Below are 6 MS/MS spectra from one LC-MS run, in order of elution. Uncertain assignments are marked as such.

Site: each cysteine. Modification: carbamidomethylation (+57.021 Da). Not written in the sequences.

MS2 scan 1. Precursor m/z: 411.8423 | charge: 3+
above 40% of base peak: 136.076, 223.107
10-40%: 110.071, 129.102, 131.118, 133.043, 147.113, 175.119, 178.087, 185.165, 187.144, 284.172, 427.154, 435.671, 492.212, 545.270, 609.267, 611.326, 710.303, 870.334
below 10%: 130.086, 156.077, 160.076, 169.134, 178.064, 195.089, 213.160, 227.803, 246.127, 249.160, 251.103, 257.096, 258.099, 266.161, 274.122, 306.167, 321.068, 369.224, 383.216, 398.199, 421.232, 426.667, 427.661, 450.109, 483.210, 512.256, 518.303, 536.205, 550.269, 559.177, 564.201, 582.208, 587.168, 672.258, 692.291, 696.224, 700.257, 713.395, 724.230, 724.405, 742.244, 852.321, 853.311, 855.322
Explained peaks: 147.113: y1+ +K | 284.172: y2+ +H | 421.232: y3+ +H | 550.269: y4+ +E | 710.303: y5+ +C | 870.334: y6+ +C | 435.671: y6++ | 492.212: y7++ +L | 251.103: b2+ +SY | 129.102: y1-H2O+ | 130.086: y1-NH3+ | 266.161: y2-H2O+ | 692.291: y5-H2O+ | 852.321: y6-H2O+ | 853.311: y6-NH3+ | 426.667: y6-H2O++ | 427.154: y6-NH3++ | 483.210: y7-H2O++ | 223.107: a2+ | 246.127: int LC-CO | 274.122: int LC | 321.068: int CC | 450.109: int CCE | 564.201: int CEHH | 587.168: int CCEH | 110.071: H immonium | 133.043: C(cam) immonium | 136.076: Y immonium
Call: SYLCCEHHK
Conf.: confident
Bond coverage: 7 of 8 | Source protein: eEF1A lysine and N-terminal methyltransferase (Mettl13, Q91YR5)
Further peaks fit a co-eluting peptide: VIVEHAR/2 at m/z 412.24, with 175.119: y1+ | 213.160: b2+ | 383.216: y3+ | 512.256: y4+ | 611.326: y5+ | 724.405: y6+

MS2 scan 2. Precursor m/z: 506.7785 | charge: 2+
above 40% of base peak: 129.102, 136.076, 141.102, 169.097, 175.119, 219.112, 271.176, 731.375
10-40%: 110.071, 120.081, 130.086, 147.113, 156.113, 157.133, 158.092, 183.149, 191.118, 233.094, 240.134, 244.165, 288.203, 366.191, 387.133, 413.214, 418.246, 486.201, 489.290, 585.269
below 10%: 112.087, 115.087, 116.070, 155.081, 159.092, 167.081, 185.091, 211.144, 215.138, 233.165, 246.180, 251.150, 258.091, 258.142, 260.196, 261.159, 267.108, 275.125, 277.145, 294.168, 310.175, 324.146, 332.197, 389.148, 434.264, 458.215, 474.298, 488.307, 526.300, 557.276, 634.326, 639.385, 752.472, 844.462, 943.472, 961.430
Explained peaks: 147.113: y1+ +K | 246.180: y2+ +V | 474.298: y4+ +EV | 634.326: y5+ +C | 731.375: y6+ +P | 366.191: y6++ | 844.462: y7+ +I | 169.097: b2+ +AP | 129.102: y1-H2O+ | 130.086: y1-NH3+ | 141.102: a2+ | 387.133: int PCE | 389.148: int CEV | 486.201: int PCEV | 585.269: int PCEVV
Call: APIPCEVVK
Conf.: confident
Bond coverage: 6 of 8 | Source protein: AT-rich interactive domain-containing protein 2 (Arid2, E9Q7E2)

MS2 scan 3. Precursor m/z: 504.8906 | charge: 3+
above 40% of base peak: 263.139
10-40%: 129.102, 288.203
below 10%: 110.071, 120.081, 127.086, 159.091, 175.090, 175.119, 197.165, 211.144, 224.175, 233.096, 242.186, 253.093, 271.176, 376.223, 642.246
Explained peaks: 129.102: y1-H2O+ | 175.090: a2+ | 159.091: W immonium
Call: AMEMTWNNMEKK
Conf.: tentative

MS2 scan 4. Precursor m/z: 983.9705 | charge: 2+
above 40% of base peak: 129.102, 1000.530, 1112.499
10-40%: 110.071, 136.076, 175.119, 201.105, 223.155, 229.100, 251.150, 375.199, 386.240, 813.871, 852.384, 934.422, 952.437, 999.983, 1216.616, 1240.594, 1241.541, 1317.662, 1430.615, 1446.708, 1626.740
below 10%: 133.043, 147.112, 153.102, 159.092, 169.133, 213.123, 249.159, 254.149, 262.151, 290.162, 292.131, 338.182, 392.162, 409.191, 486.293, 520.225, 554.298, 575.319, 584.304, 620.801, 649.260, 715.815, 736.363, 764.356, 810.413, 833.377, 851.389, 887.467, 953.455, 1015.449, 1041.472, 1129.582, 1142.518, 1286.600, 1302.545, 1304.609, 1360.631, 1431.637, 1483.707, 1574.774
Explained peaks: 147.112: y1+ +K | 554.298: y4+ +PFY | 934.422: y7+ +GCY | 1360.631: y11+ | 251.150: b2+ +HI | 338.182: b3+ +S | 129.102: y1-H2O+ | 223.155: a2+ | 110.071: H immonium | 133.043: C(cam) immonium | 136.076: Y immonium
Call: HISPTAPDTLGCYPFYK
Conf.: fairly confident
Bond coverage: 6 of 16 | Source protein: DNA polymerase delta subunit 2 (Pold2, O35654)
Further peaks fit a co-eluting peptide: PMYQETSEPSLQALESR/2 at m/z 983.46, with 175.119: y1+ | 229.100: b2+ | 262.151: y2+ | 392.162: b3+ | 520.225: b4+ | 649.260: b5+ | 1129.582: y10+ | 1216.616: y11+ | 1317.662: y12+ | 1446.708: y13+ | 1574.774: y14+

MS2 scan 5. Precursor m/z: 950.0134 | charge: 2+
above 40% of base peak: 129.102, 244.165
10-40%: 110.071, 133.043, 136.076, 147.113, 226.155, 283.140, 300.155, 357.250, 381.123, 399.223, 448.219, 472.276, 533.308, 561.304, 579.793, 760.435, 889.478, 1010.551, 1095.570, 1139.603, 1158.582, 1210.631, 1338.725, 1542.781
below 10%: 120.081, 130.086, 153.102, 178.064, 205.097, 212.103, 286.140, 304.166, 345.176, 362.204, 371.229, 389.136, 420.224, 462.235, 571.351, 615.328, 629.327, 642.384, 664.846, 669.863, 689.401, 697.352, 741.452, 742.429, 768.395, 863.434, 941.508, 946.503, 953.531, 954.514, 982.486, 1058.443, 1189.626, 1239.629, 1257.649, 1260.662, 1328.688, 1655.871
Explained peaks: 147.113: y1+ +K | 244.165: y2+ +P | 357.250: y3+ +L | 472.276: y4+ +D | 571.351: y5+ +V | 642.384: y6+ +A | 741.452: y7+ +V | 953.531: y9+ +PD | 1010.551: y10+ +G | 1139.603: y11+ +E | 1210.631: y12+ +A | 1338.725: y13+ +K | 669.863: y13++ | 205.097: b2+ +FG | 304.166: b3+ +V | 448.219: b5+ +SG | 561.304: b6+ +I | 689.401: b7+ +K | 760.435: b8+ +A | 889.478: b9+ +E | 946.503: b10+ +G | 1158.582: b12+ +PD | 579.793: b12++ | 1257.649: b13+ +V | 629.327: b13++ | 1328.688: b14+ +A | 664.846: b14++ | 1542.781: b16+ +VD | 1655.871: b17+ +L | 129.102: y1-H2O+ | 130.086: y1-NH3+ | 226.155: y2-H2O+ | 742.429: b8-H2O+ | 1239.629: b13-H2O+ | 420.224: a5+ | 533.308: a6+ | 941.508: p-NH3++ | 286.140: int DVA | 399.223: int AVDL | 120.081: F immonium
Call: FGVSGIKAEGPDVAVDLPK
Conf.: confident
Bond coverage: 15 of 18 | Source protein: AHNAK nucleoprotein (Ahnak, E9Q616)

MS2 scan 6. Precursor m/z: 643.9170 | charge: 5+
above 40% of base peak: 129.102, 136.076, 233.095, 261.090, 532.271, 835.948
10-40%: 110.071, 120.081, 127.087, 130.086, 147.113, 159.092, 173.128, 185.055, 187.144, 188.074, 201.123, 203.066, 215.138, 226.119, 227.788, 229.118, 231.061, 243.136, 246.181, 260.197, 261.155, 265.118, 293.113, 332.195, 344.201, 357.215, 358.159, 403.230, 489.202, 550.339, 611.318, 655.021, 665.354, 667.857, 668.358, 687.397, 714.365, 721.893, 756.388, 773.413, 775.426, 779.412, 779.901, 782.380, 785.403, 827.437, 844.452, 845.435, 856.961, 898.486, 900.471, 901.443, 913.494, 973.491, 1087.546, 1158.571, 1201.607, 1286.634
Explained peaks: 550.339: y4+ | 687.397: y5+ +H | 344.201: y5++ | 668.358: y11++ | 901.443: y23+++ | 110.071: H immonium | 120.081: F immonium | 136.076: Y immonium | 159.092: W immonium
Call: VWDLSDIDKDGHLDRDEFAVAMHLVYR
Conf.: tentative
Further peaks fit a co-eluting peptide: MEIDLKDLEAQIEAANK/3 at m/z 644.33, with 147.113: y1+ | 261.090: b2+ | 261.155: y2+ | 332.195: y3+ | 403.230: y4+ | 489.202: b4+ | 844.452: y8+ | 1087.546: b9+ | 1158.571: b10+ | 1201.607: y11+ | 1286.634: b11+

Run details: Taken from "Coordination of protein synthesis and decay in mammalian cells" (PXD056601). The analysed material came from Mus musculus. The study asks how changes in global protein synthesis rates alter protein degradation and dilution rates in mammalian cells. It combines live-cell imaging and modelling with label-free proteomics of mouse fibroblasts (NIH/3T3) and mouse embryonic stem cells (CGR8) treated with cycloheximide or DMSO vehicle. For digestion, trypsin was used. The spectra come from Orbitrap Exploris 480, and fragmentation was by HCD.